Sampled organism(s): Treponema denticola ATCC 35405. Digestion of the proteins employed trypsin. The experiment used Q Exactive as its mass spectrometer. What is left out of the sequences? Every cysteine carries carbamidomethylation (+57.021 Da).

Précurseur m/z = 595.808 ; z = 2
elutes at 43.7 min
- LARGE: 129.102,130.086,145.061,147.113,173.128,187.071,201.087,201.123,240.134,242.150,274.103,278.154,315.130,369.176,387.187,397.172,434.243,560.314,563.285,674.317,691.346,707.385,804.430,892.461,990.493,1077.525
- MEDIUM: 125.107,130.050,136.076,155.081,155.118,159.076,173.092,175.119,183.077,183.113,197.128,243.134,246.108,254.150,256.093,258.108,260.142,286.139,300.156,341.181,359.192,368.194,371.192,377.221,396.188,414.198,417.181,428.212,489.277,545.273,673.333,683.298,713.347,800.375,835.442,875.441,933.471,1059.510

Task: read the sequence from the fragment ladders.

Precursor record: m/z 595.808 | charge 2+ | neutral mass 1189.601 Da.

In the y series, reading runs from the C-terminus and begins at water plus a proton (19.018):
y1 147.113: +128.095 = K
y2 278.154: +131.041 = M
y3 377.221: +99.067 = V
y4 434.243: +57.022 = G
y5 563.285: +129.042 = E
y6 691.346: +128.061 = Q
y7 804.430: +113.084 = L/I
y8 933.471: +129.041 = E
y9 990.493: +57.022 = G
y10 1077.525: +87.032 = S
Last y -> MH+ (whole peptide): 113.08 = L/I

Series: b; read from: N-terminus; start: a proton (1.007):
b2 201.123: +200.116 = a gap (could be L/I + S, or T + V, in either order)
b ion 387.187: +186.064 = a gap (could be W, or A + D, or E + G, in either order)

The peptide ISGELQEGVMK is the match, with a theoretical mass of 1189.601 Da. These steps cannot tell L from I.

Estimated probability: 99%
Interpreted peaks: y(1) at 147.11, y(2) at 278.15, y(3) at 377.22, y(4) at 434.24, y(5) at 563.29, y(6) at 691.35, y(7) at 804.43, y(8) at 933.47, y(9) at 990.49, y(10) at 1077.53, b(2) at 201.12, b(4) at 387.19, y(1)-H2O at 129.10, y(1)-NH3 at 130.09, y(2)-H2O at 260.14, y(5)-H2O at 545.27, y(6)-H2O at 673.33, y(6)-NH3 at 674.32, y(10)-H2O at 1059.51, b(2)-H2O at 183.11, b(3)-H2O at 240.13, b(4)-H2O at 369.18, a(2) at 173.13, a(4) at 359.19, internal SG at 145.06, internal GE-CO at 159.08, internal GE at 187.07, internal LQ at 242.15, internal EL at 243.13, internal SGE-H2O at 256.09, internal QE at 258.11, internal SGE at 274.10, internal EGV at 286.14, internal QEG at 315.13, internal ELQ at 371.19, internal QEGV at 414.20, internal EGVM at 417.18, internal GELQ at 428.21
Probable co-eluting peptide: EAVGQFASQVR, 2+, precursor 596.31. Ions: y(1) at 175.12, b(2) at 201.09, b(3) at 300.16, y(4) at 489.28, y(5) at 560.31, y(6) at 707.39, y(7) at 835.44, y(8) at 892.46